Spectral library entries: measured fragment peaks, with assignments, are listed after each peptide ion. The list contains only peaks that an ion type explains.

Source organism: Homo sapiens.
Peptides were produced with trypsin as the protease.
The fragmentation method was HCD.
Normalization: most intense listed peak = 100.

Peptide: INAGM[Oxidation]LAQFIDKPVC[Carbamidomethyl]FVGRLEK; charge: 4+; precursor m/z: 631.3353
{228.1337, 66} (b2)
{276.1001, 38} (internal AGM[Oxidation])
{602.3553, 39} (y5)
{602.8256, 45} (y10 2+)
{666.8784, 52} (y11 2+)
{724.3860, 39} (y12 2+)
{780.9336, 62} (y13 2+)
{848.4995, 17} (y7)
{854.4661, 59} (y14 2+)
{854.9672, 77} (y14 2+ iso1)
{909.9836, 60} (y15-NH3 2+)
{918.4944, 47} (y15 2+)
{918.9916, 73} (y15 2+ iso1)
{954.0132, 60} (y16 2+)
{954.5135, 100} (y16 2+ iso1)
{1008.5290, 42} (y8)
{1010.5484, 47} (y17 2+)
{1112.5898, 15} (y19 2+)
{1204.6497, 77} (y10)
How sure: secure